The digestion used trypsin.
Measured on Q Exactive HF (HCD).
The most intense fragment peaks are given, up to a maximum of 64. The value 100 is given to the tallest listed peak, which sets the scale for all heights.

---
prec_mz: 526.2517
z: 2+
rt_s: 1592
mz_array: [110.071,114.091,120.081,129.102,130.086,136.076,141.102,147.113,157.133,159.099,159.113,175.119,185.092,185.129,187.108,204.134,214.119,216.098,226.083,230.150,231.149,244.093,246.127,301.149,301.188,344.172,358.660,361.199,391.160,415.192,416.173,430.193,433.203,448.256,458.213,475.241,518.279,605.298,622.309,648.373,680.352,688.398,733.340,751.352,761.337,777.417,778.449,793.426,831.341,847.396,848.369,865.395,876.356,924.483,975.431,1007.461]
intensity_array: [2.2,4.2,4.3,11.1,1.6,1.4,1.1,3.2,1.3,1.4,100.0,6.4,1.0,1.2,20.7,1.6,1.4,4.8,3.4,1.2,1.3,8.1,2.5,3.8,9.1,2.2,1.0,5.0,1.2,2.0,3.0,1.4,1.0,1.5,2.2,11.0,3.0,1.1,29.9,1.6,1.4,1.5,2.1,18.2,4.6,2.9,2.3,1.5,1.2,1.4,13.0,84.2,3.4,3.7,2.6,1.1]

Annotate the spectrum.
imm. F = 120.081 | a2 = 159.113 | y1 = 175.119 | b2 = 187.108 | internal-VN = 214.119 | internal-NE-CO = 216.098 | internal-NE-H2O = 226.083 | internal-NE = 244.093 | b3 = 301.149 | y2-NH3 = 344.172 | y2 = 361.199 | internal-NEF = 391.160 | b4 = 430.193 | y6 2+ = 433.203 | y3-NH3 = 458.213 | y3 = 475.241 | y4 = 622.309 | y5-H2O = 733.340 | y5 = 751.352 | y6-NH3 = 848.369 | y6 = 865.395

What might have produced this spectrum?
SVNEFNWR - 99%
Likely interfering peptide: KFESLFPGK [z=2] - y1 = 147.113 | y2 = 204.134 | y3 = 301.188 | y4 = 448.256 | y6 = 648.373 | y7 = 777.417 | y8 = 924.483